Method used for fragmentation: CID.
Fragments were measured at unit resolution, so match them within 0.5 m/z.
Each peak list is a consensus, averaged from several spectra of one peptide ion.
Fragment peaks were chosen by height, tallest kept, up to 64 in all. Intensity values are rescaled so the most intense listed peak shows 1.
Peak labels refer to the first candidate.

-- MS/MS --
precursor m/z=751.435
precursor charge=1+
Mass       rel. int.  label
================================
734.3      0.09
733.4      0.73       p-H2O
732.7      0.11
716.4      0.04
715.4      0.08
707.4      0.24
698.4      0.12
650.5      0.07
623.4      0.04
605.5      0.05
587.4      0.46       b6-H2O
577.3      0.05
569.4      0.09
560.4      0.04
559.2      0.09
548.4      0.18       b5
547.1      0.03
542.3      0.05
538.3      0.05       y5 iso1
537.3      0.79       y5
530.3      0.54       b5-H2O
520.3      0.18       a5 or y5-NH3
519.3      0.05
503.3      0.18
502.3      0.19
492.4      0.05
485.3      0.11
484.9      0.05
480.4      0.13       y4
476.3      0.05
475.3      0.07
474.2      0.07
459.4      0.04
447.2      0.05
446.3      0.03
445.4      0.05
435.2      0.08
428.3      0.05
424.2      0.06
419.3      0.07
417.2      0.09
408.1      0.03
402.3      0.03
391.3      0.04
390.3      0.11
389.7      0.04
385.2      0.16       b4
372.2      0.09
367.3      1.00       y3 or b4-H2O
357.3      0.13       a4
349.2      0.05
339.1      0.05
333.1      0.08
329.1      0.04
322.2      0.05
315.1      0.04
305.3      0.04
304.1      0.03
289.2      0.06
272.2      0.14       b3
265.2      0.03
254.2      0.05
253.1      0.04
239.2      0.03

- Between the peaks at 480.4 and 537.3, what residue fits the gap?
  The residue matching the gap of 56.9 is glycine (G), residue mass 57.0.

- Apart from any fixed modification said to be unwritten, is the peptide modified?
  Negative.

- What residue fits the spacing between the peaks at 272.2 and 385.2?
  The step is 113.0; leucine or isoleucine (L/I) has residue mass 113.1 and matches it.

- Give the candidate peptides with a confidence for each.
    TLGLYGK, very strong, 99%

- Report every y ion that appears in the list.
  y4 and y5.